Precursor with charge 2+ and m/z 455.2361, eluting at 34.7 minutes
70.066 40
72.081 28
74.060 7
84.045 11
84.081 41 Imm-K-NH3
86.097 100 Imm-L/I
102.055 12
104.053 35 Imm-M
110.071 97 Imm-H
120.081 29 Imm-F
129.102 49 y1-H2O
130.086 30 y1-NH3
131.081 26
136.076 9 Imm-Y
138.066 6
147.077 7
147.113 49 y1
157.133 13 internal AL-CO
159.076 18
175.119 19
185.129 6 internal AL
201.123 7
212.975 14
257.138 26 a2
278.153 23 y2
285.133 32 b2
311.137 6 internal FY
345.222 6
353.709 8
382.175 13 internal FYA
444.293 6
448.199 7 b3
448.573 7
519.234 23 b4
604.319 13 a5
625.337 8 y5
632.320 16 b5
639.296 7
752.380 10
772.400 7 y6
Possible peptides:
- HFYALMK, 99%
Mods: none
Elemental formula: C44H64N10O9S
Theoretical neutral mass: 908.4578 Da
Intensity explained: 73%
Bond coverage: 6 of 6

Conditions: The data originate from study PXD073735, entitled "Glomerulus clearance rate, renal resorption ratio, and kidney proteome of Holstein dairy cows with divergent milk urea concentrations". The biological material was derived from Bos taurus. Proteins were subjected to digestion with trypsin. Run on Q Exactive HF.